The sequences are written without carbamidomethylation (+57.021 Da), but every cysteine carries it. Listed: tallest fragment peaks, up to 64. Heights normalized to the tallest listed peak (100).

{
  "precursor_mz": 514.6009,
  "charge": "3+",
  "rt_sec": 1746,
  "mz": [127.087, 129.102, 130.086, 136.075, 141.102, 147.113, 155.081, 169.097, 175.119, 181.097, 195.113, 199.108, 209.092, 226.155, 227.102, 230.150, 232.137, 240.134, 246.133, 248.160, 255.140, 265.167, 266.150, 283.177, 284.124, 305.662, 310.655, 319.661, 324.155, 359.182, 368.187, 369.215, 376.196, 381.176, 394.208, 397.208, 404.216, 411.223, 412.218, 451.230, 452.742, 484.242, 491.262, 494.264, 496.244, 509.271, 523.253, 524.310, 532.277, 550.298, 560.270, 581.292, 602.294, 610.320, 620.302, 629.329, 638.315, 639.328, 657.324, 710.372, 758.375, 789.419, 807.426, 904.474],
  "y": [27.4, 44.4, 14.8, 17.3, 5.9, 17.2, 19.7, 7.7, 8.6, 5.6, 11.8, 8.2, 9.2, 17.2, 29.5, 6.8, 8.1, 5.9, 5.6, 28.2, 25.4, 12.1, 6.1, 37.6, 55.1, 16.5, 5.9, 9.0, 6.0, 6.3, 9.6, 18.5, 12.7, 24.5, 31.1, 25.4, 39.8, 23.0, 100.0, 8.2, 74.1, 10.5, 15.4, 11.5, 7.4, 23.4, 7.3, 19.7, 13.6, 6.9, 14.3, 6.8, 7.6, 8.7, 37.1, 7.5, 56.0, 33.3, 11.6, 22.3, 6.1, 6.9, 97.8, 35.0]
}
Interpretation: GPKEPEPPADLYTK
Match probability: 0.99
Formula: C70H108N16O23
Calculated monoisotopic mass: 1540.7773 Da
Mass error: +2.3 ppm
Bond coverage: 12 of 13
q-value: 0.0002
From protein: Filensin (BFSP1, Q06002)
Species: Bos taurus
Measured neutral mass: 1540.781 Da
Fragment annotation: a2 127.087 | y1-H2O 129.102 | y1-NH3 130.086 | imm(Y) 136.075 | internal PA-CO 141.102 | y1 147.113 | b2 155.081 | internal PA 169.097 | internal PP 195.113 | internal EP-CO 199.108 | internal EP-H2O 209.092 | internal PK 226.155 | internal EP 227.102 | y2-H2O 230.150 | b5-H2O++ 246.133 | y2 248.160 | b5++ 255.140 | b3-H2O 265.167 | b3-NH3 266.150 | b3 283.177 | internal PAD 284.124 | b6-H2O++ 310.655 | b6++ 319.661 | internal PEP 324.155 | b7-H2O++ 359.182 | b7++ 368.187 | internal PPAD 381.176 | b4-H2O 394.208 | internal PADL 397.208 | y7++ 404.216 | y3 411.223 | b4 412.218 | y8++ 452.742 | internal KEPE 484.242 | b5-H2O 491.262 | internal PPADL 494.264 | b5 509.271 | y4 524.310 | internal PADLY 560.270 | internal PKEPE 581.292 | a6 610.320 | b6-H2O 620.302 | b6 638.315 | y5 639.328 | internal PPADLY 657.324 | y6 710.372 | y7-H2O 789.419 | y7 807.426 | y8 904.474

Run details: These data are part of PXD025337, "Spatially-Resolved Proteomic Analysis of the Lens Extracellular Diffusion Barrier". Sample species: Bos taurus. The sample: material: lens cortex (laser capture microdissected). The proteins were cleaved with trypsin. Tandem mass spectra were obtained on Q Exactive Plus by means of HCD fragmentation.